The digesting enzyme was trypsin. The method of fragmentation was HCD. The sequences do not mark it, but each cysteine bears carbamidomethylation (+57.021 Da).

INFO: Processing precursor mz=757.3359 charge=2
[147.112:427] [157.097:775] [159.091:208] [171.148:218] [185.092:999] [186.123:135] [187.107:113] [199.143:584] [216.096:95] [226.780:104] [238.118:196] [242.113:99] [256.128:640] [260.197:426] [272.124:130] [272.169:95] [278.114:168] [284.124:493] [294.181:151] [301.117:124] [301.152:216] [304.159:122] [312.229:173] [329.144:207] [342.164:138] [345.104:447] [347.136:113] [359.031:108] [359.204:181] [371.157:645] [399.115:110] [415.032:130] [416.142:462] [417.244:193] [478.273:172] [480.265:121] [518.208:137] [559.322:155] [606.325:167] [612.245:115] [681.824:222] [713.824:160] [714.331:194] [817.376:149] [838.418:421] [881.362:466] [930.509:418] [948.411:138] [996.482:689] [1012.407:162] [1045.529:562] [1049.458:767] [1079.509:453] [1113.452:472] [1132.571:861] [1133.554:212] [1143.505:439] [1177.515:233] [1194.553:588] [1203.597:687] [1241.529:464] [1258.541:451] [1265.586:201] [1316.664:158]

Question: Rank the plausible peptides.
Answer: SPADM[+15.9949]GTTMQSMLK
How sure: firm, 98%

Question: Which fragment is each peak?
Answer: 185.092 b2 | 157.097 a2 | 996.482 y9 | 371.157 b4 | 256.128 b3 | 1194.553 y11-CH4SO | 284.124 internal PAD | 1241.529 y11-NH3 | 1258.541 y11 | 1143.505 y10 | 147.112 y1 | 260.197 y2 | 838.418 y7 | 681.824 y13-CH4SO²⁺ | 1265.586 y12-CH4SO | 238.118 b3-H2O | 714.331 y13²⁺ 13C | 478.273 y4 | 606.325 y5 | 713.824 y13²⁺ | 347.136 internal MQS

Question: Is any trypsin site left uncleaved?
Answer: Zero missed sites.

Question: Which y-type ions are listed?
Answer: y1, y2, y4, y5, y7, y9, y10, y11 and y13.

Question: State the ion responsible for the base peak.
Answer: Assignment for m/z 185.092: b2, i.e. the first 2 residues (SP), charge 1+.